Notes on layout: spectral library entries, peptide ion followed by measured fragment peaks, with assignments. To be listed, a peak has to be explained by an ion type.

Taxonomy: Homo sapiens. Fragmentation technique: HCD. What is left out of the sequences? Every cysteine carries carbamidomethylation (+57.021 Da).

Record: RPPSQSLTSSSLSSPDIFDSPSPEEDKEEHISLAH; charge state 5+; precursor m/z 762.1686
110.072[371] imm(H) / 120.082[256] imm(F) / 156.078[748] y1 / 157.098[148] PS-CO internal / 167.083[100] PS-H2O internal /
173.130[273] SL-CO internal / 185.093[376] PS internal / 201.125[249] SL internal / 213.088[999] PD internal / 227.118[243] y2 /
263.104[158] FD internal / 282.110[109] SPD-H2O internal / 300.121[268] SPD internal / 326.173[380] PDI internal / 385.210[144] LSSP internal /
413.205[112] SPDI internal / 427.233[430] y4 / 434.241[236] b8++ / 468.751[231] b9-H2O++ / 471.174[127] PEED internal /
477.757[140] b9++ / 512.266[107] b10-H2O++ / 540.317[152] y5 / 555.784[157] b11-H2O++ / 566.312[172] b5 /
588.271[310] PDIFD internal / 612.331[185] b12-H2O++ / 635.330[200] b6-H2O / 653.339[339] b6 / 664.844[102] b13++ /
675.305[131] PDIFDS internal / 677.378[191] y6 / 738.432[221] a7 / 766.426[538] b7 / 767.358[217] y13++ /
859.407[226] y15++ / 867.472[275] b8 / 902.926[218] y16++ / 960.443[129] y17++ / 1023.523[100] b10-H2O /
1033.973[204] y18++ / 1063.564[110] y9 / 1110.559[272] b11-H2O / 1128.574[177] b11
How sure: 99%

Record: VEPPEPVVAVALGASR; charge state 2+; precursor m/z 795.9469
175.119[19] y1 / 197.129[16] PV internal / 199.108[18] EP-CO internal / 201.123[19] a2 / 227.102[35] EP internal /
229.118[30] b2 / 324.155[88] EPP internal / 520.314[25] y11++ / 574.329[28] y6 / 619.341[17] PPEPVV internal /
633.364[28] y13++ / 681.891[999] y14++ / 744.437[56] y8 / 843.504[42] y9 / 942.575[17] y10 /
1039.627[178] y11 / 1265.722[55] y13 / 1362.780[28] y14
How sure: 99%

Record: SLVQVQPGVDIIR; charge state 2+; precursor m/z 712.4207
173.130[164] a2 / 175.121[93] y1 / 183.115[37] b2-H2O / 185.167[41] LV-CO internal / 200.142[48] VQ-CO internal /
201.125[286] b2 / 213.162[20] LV internal / 228.136[306] VQ internal / 288.206[44] y2 / 300.194[156] b3 /
327.206[67] VQV internal / 356.197[47] QVQ internal / 385.236[19] y7++ / 401.289[62] y3 / 410.243[45] b4-H2O /
428.255[135] b4 / 440.259[36] y8-H2O++ / 510.295[21] b5-NH3 / 516.318[41] y4 / 527.320[78] b5 /
553.827[56] y10-H2O++ / 672.411[43] y6 / 769.463[999] y7 / 879.514[95] y8-H2O / 880.498[178] y8-NH3 /
897.524[367] y8 / 996.593[379] y9 / 1124.656[155] y10 / 1223.720[58] y11
How sure: 99%

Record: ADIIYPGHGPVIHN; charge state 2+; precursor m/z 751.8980
110.072[259] imm(H) / 136.077[89] imm(Y) / 187.072[28] b2 / 199.181[38] II-CO internal / 227.177[43] II internal /
251.152[31] IH internal / 253.095[90] y2-NH3 / 270.121[273] y2 / 272.162[83] a3 / 292.142[32] PGH internal /
300.158[999] b3 / 383.204[36] y3 / 385.249[133] a4 / 413.243[302] b4 / 455.736[33] y9-NH3++ /
464.246[235] y9++ / 545.285[67] PGHGPV internal / 545.781[92] y10++ / 546.282[120] y10++ isotope / 576.306[76] b5 /
579.323[94] y5 / 636.350[188] y6 / 830.431[70] y8 / 910.459[40] y9-NH3 / 911.457[44] y9-NH3 isotope /
927.488[606] y9 / 1090.551[176] y10 / 1203.630[38] y11 / 1204.633[44] y11 isotope / 1233.670[37] b12
How sure: 99%

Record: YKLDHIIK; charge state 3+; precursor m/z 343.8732
110.071[88] imm(H) / 129.102[801] y1-H2O / 130.086[227] y1-NH3 / 136.075[999] imm(Y) / 147.112[346] y1 /
199.180[56] II-CO internal / 201.123[39] LD-CO internal / 223.155[38] HI-CO internal / 227.174[31] II internal / 229.117[50] LD internal /
242.185[36] y2-H2O / 251.149[78] HI internal / 253.092[67] DH internal / 255.672[114] y4++ / 260.196[195] y2 /
275.137[36] b2-NH3 / 292.164[40] b2 / 313.186[59] y5++ / 329.169[45] b5++ / 337.870[45] p-H2O+++ /
357.211[25] KLD internal / 360.722[74] y6-H2O++ / 366.176[255] LDH internal / 369.728[261] y6++ / 373.279[120] y3 /
424.771[30] y7-H2O++ / 425.263[107] y7-NH3++ / 433.775[149] y7++ / 479.260[161] LDHI internal / 494.271[90] KLDH internal /
510.338[121] y4 / 607.354[123] y5-H2O / 625.365[188] y5 / 657.333[127] b5 / 720.438[65] y6-H2O /
738.448[95] y6 / 770.415[36] b6
How sure: 99%